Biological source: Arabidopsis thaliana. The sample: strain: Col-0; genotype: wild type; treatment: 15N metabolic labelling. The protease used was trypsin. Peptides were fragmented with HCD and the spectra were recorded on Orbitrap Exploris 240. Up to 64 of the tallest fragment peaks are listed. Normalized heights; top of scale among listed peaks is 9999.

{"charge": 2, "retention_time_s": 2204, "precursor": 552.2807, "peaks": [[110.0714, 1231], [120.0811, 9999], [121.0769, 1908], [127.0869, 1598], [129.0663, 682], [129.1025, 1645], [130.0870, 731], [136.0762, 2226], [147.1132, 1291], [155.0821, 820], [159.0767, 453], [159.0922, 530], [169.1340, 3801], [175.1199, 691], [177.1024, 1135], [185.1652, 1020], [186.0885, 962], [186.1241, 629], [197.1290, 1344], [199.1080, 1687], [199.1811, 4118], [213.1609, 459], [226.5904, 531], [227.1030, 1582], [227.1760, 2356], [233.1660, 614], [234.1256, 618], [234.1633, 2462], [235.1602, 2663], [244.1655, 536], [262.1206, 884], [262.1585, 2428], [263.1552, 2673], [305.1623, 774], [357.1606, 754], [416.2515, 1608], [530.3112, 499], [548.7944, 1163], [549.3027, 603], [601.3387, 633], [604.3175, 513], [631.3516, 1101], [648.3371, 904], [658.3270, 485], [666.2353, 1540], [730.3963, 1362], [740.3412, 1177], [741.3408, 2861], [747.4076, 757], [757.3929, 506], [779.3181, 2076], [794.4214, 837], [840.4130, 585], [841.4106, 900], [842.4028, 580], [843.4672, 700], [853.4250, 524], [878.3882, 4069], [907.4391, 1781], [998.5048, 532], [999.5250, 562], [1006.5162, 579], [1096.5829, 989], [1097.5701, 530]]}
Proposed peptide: PVC[+57.0215]VTMPTAK, fairly confident
Share of listed intensity explained: 17%
Backbone bonds with an ion: 6 of 9
Precursor neutral mass: 1102.547 Da
Fragment annotation: y1 = 147.1132, y4 = 416.2515, y6 = 648.3371, y7 = 747.4076, y8 = 907.4391, y9 = 1006.5162, b2 = 197.1290, b3 = 357.1606, y1-H2O = 129.1025, y1-NH3 = 130.0870, a2 = 169.1340